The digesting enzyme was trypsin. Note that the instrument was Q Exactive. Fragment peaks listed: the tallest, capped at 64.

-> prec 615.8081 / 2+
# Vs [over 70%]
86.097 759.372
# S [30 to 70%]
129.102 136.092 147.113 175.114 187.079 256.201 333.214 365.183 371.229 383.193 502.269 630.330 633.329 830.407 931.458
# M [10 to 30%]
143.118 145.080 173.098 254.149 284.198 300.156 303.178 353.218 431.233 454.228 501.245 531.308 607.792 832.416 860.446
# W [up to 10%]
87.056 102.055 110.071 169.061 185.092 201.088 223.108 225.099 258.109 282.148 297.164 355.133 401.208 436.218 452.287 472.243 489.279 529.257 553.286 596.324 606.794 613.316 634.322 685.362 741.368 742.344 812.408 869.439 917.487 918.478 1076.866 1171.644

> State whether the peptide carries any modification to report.
No modification to report.

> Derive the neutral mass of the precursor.
From (m/z − 1.00728) × 2 we get 1229.602 Da.

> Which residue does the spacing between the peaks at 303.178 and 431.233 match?
The interval measures 128.055 and matches glutamine (Q), residue mass 128.059.

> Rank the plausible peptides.
1) EGLTAEQAQQR	very strong

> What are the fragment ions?
| m/z | ion |
|---|---|
| 303.178 | y2 |
| 431.233 | y3 |
| 502.269 | y4 |
| 630.330 | y5 |
| 759.372 | y6 |
| 830.407 | y7 |
| 931.458 | y8 |
| 300.156 | b3 |
| 401.208 | b4 |
| 472.243 | b5 |
| 613.316 | y5-NH3 |
| 741.368 | y6-H2O |
| 742.344 | y6-NH3 |
| 812.408 | y7-H2O |
| 169.061 | b2-H2O |
| 282.148 | b3-H2O |
| 383.193 | b4-H2O |
| 454.228 | b5-H2O |
| 102.055 | a1 |
| 606.794 | prec-H2O^2 |
| 86.097 | immonium L/I |

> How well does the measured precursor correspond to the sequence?
The calculated m/z equals 615.8073; accordingly, the error equals +1.3 ppm.